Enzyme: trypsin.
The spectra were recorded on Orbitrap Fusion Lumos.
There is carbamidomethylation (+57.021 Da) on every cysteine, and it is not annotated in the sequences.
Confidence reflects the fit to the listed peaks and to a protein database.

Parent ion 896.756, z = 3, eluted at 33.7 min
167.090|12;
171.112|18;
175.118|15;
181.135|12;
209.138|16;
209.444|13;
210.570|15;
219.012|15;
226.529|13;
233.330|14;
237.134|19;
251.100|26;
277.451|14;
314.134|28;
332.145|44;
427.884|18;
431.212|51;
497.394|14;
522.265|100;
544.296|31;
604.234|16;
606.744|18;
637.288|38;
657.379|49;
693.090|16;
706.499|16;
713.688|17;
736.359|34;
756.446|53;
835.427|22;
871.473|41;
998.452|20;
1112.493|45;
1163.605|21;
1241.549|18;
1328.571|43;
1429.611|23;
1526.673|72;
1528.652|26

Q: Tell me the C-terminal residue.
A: R, arginine.

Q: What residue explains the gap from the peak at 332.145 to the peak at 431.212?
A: Difference 99.067, in line with valine (V) (residue mass 99.068).

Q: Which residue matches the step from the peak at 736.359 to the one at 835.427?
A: They sit 99.068 apart, and that matches valine (V) (residue mass 99.068).

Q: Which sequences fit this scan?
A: GHHVILVDYQPTSENM[+31.9898]VVDFAER
Confidence: 0.90

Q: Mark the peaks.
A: [(175.118, "y1"), (522.265, "y4"), (637.288, "y5"), (736.359, "y6"), (835.427, "y7"), (998.452, "y8"), (1112.493, "y9"), (1241.549, "y10"), (1328.571, "y11"), (1429.611, "y12"), (1526.673, "y13"), (332.145, "b3"), (431.212, "b4"), (544.296, "b5"), (657.379, "b6"), (756.446, "b7"), (871.473, "b8"), (314.134, "b3-H2O"), (167.090, "a2"), (209.138, "int(HV-CO)"), (237.134, "int(HV)")]

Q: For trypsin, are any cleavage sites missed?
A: The peptide contains none.

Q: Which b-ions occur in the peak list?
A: b3, b4, b5, b6, b7 and b8.